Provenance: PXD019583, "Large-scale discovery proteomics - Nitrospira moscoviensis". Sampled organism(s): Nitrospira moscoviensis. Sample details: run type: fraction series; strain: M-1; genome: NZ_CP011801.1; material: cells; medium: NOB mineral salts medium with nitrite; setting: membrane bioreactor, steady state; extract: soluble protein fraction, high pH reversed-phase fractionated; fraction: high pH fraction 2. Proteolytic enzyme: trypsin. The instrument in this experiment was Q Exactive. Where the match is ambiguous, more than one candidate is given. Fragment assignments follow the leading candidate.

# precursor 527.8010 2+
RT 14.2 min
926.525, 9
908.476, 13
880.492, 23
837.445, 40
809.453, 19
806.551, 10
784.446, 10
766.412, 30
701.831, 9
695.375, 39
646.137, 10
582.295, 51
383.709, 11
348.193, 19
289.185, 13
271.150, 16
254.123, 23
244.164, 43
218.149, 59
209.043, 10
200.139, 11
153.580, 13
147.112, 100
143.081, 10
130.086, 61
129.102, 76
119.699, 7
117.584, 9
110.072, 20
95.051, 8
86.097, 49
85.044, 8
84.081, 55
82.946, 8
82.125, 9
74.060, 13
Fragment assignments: y1 = 147.112, y2 = 218.149, y3 = 289.185, y8 = 784.446, b2 = 271.150, b5 = 582.295, b6 = 695.375, b6^2 = 348.193, b7 = 766.412, b7^2 = 383.709, b8 = 837.445, b9 = 908.476, y1-H2O = 129.102, y1-NH3 = 130.086, y2-H2O = 200.139, b2-NH3 = 254.123, a8 = 809.453, a9 = 880.492, int(AA) = 143.081, imm K-NH3 = 84.081, imm L/I = 86.097
Peptide candidates: {"NRPVDLAAAK": "99%"}
Mods: none | Calculated monoisotopic mass: 1053.5931 Da | Mass error: -5.3 ppm | Intensity explained: 80% | Bonds covered: 6 of 9 | Protein match: Bifunctional purine biosynthesis protein PurH (purH, A0A0K2GBZ2) | Taxon: Nitrospira moscoviensis | Cleavage: one end was not made by the enzyme